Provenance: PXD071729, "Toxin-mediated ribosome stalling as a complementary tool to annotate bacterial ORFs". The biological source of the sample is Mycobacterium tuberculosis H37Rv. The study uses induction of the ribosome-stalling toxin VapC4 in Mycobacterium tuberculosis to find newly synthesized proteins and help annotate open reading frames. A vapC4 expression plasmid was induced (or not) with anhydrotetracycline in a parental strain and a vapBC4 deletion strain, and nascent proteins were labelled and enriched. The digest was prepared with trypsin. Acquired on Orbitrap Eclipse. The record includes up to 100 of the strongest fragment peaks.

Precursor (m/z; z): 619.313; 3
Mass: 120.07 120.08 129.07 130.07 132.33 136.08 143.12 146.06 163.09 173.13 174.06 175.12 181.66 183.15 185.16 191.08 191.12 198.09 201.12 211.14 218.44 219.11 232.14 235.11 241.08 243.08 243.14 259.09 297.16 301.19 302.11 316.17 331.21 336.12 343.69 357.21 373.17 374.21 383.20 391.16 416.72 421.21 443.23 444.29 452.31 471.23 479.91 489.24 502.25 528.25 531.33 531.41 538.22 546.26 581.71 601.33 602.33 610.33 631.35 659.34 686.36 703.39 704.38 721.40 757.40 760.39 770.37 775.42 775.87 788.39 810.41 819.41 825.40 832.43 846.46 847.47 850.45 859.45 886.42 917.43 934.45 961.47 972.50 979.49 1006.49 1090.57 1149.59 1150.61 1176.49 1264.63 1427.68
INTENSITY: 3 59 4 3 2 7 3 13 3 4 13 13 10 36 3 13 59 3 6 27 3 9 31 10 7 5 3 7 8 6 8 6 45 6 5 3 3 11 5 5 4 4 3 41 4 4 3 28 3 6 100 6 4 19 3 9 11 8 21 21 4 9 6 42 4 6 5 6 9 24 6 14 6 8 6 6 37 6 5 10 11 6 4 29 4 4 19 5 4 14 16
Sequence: AFPLYDGLEEW[Trp->Kynurenin]SLVGR, fairly confident
Calculated monoisotopic mass: 1854.9152 Da; Bonds covered: 13 of 15; Protein match: Serine hydroxymethyltransferase 1 (glyA1, P9WGI9); Protein positions: 423-438; Taxon: Mycobacterium tuberculosis; Measured neutral mass: 1854.917 Da
Annotation: imm. F 120.08; imm. Y 136.08; int SL-CO 173.13; y1 175.12; int PL-CO 183.15; a2 191.12; int SL 201.12; int PL 211.14; b2 219.11; y2 232.14; int EE-H2O 241.08; int LE 243.14; int EE 259.09; b3 316.17; y3 331.21; int YDG 336.12; int SLVG 357.21; int PLY 374.21; y7-H2O 2+ 416.72; y4 444.29; int PLYD 489.24; y5 531.33; int PLYDG 546.26; int PLYDGL 659.34; y6-H2O 703.39; y6-NH3 704.38; y6 721.40; y14-H2O 2+ 810.41; y14 2+ 819.41; y7-H2O 832.43; y7 850.45; y8-H2O 961.47; y8 979.49; b9 1006.49; y10 1149.59; y11 1264.63; y12 1427.68